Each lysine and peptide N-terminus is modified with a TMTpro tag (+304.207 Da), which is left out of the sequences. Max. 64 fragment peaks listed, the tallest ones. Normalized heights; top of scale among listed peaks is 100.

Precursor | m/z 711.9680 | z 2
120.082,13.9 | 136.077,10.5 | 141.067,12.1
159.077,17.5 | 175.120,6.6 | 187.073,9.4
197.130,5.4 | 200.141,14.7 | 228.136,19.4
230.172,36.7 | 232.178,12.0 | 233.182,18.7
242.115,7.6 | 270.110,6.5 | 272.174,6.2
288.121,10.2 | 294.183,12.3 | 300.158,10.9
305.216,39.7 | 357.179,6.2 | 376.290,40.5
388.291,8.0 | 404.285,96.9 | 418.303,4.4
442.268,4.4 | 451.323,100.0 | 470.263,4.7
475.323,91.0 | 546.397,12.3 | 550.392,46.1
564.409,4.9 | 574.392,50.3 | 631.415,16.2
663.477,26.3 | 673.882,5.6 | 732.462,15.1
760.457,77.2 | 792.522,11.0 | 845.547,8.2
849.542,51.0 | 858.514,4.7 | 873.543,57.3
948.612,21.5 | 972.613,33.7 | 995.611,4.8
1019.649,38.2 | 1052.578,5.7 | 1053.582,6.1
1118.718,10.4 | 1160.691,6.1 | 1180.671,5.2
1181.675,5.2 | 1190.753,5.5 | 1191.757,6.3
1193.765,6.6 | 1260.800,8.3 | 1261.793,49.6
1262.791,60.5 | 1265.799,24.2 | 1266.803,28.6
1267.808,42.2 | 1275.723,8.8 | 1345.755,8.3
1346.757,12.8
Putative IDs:
  VAVGEIVK	very high, 99%
Precursor mass error: +7.8 ppm; Share of listed intensity explained: 63%; Backbone bonds with an ion: 7 of 7; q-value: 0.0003; Source protein: Phospholipid-transporting ATPase IA (Atp8a1, P70704); Residues: 151-158; Precursor neutral mass: 1421.921 Da; Residues the ladder does not order: none
Ion assignments: int. GE-28 at 159.077, int. GE at 187.073, int. AVG at 228.136, int. GEI at 300.158, cleaved tag at 305.216, int. AVGE at 357.179, a1 at 376.290, b1 at 404.285, y1 at 451.323, b2 at 475.323, a3 at 546.397, y2 at 550.392, b3 at 574.392, b4 at 631.415, y3 at 663.477, a5 at 732.462, b5 at 760.457, y4 at 792.522, a6 at 845.547, y5 at 849.542, b6 at 873.543, y6 at 948.612, b7 at 972.613, y7 at 1019.649

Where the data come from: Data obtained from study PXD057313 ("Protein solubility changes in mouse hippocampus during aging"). The sample was taken from Mus musculus. Conditions of this sample: run type: fraction series; material: hippocampus; fraction: 1. enzyme=trypsin. Spectra were recorded on Orbitrap Exploris 480 using HCD fragmentation.